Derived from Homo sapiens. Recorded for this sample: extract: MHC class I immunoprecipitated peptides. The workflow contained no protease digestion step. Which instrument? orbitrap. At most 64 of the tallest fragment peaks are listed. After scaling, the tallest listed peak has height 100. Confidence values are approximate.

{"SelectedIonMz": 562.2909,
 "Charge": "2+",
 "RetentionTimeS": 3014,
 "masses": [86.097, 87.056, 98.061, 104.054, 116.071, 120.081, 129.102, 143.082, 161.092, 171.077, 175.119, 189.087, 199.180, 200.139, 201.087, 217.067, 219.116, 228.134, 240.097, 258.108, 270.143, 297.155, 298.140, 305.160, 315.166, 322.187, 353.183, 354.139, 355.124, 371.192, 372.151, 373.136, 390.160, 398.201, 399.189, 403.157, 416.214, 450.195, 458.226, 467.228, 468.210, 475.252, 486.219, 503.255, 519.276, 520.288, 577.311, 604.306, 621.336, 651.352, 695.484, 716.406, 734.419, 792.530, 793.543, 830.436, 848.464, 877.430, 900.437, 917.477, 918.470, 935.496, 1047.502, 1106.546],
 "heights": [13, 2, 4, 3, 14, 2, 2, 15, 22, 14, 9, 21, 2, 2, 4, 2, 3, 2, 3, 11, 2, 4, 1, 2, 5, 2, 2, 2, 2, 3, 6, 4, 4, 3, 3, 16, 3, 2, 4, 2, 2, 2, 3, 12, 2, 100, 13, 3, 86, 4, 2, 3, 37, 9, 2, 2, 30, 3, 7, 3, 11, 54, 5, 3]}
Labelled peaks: 175.119 is y1 | 322.187 is y2 | 520.288 is y4 | 621.336 is y5 | 734.419 is y6 | 848.464 is y7 | 935.496 is y8 | 189.087 is b2 | 390.160 is b4 | 305.160 is y2-NH3 | 716.406 is y6-H2O | 917.477 is y8-H2O | 918.470 is y8-NH3 | 171.077 is b2-H2O | 258.108 is b3-H2O | 372.151 is b4-H2O | 373.136 is b4-NH3 | 486.219 is b5-NH3 | 161.092 is a2 | 200.139 is int NL-CO | 228.134 is int NL | 297.155 is int SNL-H2O | 315.166 is int SNL | 416.214 is int TSNL | 86.097 is immonium L/I | 87.056 is immonium N | 120.081 is immonium F
Plausible peptides:
- STSNLTPTFR	99%
Modified residues: none; Formula: C48H78N14O17; Matched intensity: 74%; Cleavages seen: 7 of 9; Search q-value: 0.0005; Source protein: Protein TANC2 (TANC2, Q9HCD6)